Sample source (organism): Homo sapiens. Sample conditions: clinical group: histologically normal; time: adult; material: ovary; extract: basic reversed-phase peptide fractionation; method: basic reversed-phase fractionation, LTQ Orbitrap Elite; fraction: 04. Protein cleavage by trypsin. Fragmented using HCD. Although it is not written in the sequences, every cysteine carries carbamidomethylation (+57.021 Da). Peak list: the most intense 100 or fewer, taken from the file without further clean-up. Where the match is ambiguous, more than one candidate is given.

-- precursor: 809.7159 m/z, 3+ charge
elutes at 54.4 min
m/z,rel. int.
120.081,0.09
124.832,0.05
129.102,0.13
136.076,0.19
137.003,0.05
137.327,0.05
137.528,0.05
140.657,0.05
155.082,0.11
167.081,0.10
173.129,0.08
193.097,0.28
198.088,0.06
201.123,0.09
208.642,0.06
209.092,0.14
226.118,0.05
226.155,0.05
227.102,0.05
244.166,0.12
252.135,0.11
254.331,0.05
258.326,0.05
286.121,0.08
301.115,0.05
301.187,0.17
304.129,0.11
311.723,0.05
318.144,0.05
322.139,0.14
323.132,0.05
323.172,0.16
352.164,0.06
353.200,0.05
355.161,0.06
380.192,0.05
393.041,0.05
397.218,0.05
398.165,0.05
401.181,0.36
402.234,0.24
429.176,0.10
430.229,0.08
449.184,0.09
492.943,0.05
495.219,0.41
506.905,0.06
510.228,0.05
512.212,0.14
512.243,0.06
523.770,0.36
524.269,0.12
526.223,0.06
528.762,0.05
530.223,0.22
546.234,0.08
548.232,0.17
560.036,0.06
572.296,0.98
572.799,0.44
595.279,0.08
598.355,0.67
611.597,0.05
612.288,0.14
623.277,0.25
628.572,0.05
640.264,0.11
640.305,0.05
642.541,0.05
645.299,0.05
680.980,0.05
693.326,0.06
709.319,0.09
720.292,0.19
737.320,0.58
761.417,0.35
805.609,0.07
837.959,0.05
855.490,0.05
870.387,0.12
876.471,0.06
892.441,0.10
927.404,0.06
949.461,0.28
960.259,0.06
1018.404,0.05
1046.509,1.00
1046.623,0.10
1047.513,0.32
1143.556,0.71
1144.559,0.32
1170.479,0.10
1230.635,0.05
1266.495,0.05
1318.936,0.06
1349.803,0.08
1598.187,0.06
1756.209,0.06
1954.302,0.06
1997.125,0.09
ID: EPGYTPPGAGNQN(+0.98)PPGMYPVTGPK
Posterior probability: 0.50
Runners-up: EPGYTPPGAGN(+0.98)QNPPGMYPVTGPK - 0.25; EPGYTPPGAGNQ(+0.98)NPPGMYPVTGPK - 0.20
From protein: Lipoma-preferred partner (LPP, Q93052) | Residues: 329-352 | Species: Homo sapiens | Observed mass: 2426.126 Da
Annotated peaks for the first candidate:
m/z 129.102: y1-18
m/z 136.076: imm Y
m/z 209.092: b2-18
m/z 226.118: PGA internal
m/z 226.155: y2-18
m/z 227.102: b2
m/z 244.166: y2
m/z 252.135: PPG internal
m/z 286.121: PGM internal
m/z 301.187: y3
m/z 304.129: GYT-18 internal
m/z 318.144: PGY internal
m/z 322.139: GYT internal
m/z 323.172: PPGA internal
m/z 380.192: PPGAG internal
m/z 402.234: y4
m/z 429.176: b4-18
m/z 449.184: PGMY internal
m/z 523.770: y10^2
m/z 524.269: y10^2 13C
m/z 530.223: b5-18
m/z 546.234: PPGMY internal
m/z 548.232: b5
m/z 572.296: y11^2
m/z 572.799: y11^2 13C
m/z 598.355: y6
m/z 761.417: y7